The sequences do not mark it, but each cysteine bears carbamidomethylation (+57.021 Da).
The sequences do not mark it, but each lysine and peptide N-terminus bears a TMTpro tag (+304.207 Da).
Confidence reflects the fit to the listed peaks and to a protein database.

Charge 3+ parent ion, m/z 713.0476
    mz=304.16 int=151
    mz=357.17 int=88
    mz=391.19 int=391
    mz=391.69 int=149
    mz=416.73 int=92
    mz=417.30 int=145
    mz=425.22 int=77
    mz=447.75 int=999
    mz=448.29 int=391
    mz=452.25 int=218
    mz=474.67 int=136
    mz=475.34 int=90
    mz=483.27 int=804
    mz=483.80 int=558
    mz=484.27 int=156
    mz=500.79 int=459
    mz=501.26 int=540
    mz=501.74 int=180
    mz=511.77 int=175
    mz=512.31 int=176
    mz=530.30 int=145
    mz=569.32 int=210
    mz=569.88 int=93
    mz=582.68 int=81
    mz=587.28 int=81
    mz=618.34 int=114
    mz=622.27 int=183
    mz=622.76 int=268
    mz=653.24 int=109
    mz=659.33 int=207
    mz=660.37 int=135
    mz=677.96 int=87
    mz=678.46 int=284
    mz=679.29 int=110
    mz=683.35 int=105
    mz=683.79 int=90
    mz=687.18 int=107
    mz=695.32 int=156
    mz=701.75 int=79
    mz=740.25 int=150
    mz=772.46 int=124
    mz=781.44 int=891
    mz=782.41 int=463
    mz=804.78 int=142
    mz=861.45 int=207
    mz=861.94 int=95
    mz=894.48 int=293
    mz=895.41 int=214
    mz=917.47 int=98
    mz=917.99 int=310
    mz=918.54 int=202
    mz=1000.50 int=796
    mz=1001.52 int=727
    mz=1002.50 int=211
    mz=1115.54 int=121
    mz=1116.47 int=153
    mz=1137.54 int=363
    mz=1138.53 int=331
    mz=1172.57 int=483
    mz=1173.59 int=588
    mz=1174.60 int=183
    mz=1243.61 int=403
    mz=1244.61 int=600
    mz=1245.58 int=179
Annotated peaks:
781.44 b4
1000.50 y8
501.26 y8²⁺
1172.57 y10
782.41 b4 M+1
1243.61 y11
1137.54 b8
1138.53 b8 M+1
917.99 b14²⁺
894.48 b5
622.76 y11²⁺
452.25 b1
895.41 b5 M+1
569.32 b8²⁺
659.33 y5
512.31 y4-H2O
304.16 y2
530.30 y4
417.30 y3
772.46 y6
1115.54 y9
653.24 b3
683.35 b10²⁺
587.28 y10²⁺
Matches:
#1 FSNQIAGDPMIELIER [65%]
#2 FSNQIAGDPMIELLER [30%]
These differ only by I and L, which have the same mass.

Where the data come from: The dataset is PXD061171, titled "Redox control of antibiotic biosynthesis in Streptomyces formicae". Organism(s): Streptomyces formicae. Sample conditions: material: whole-cell biomass; medium: SFM agar; time: 5 days growth. The digesting enzyme was trypsin. Setup: Orbitrap Eclipse, CID. Fragments were measured at unit resolution, so match them within 0.5 m/z.